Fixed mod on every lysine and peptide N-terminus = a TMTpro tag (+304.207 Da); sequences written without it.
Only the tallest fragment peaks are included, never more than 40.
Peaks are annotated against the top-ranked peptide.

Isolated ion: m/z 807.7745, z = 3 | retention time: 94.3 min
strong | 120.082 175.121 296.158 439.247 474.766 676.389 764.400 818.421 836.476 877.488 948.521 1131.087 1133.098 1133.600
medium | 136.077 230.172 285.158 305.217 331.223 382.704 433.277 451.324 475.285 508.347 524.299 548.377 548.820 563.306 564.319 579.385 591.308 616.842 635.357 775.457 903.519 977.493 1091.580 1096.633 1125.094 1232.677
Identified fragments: 175.121 [y1] | 285.158 [AVN internal] | 296.158 [y4²⁺] | 305.217 [whole tag] | 331.223 [y2] | 433.277 [b1] | 564.319 [b2] | 591.308 [y4] | 635.357 [b3] | 764.400 [b4] | 877.488 [b5] | 948.521 [b6] | 977.493 [y8] | 1232.677 [b9]
ID: QMAEIAVNAVLTVADMERR [99%]
Error: +7.3 ppm; Matched intensity: 37%; Bonds covered: 11 of 18; Protein match: T-complex protein 1 subunit epsilon (Cct5, P80316); Species: Mus musculus; Neutral mass: 2420.302 Da

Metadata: The sample was obtained from Mus musculus. Experimental condition: run type: fraction series; material: neocortex; fraction: basic pH fraction 30. Protein digestion was performed with trypsin. Run on Orbitrap Exploris 480, fragmented with HCD.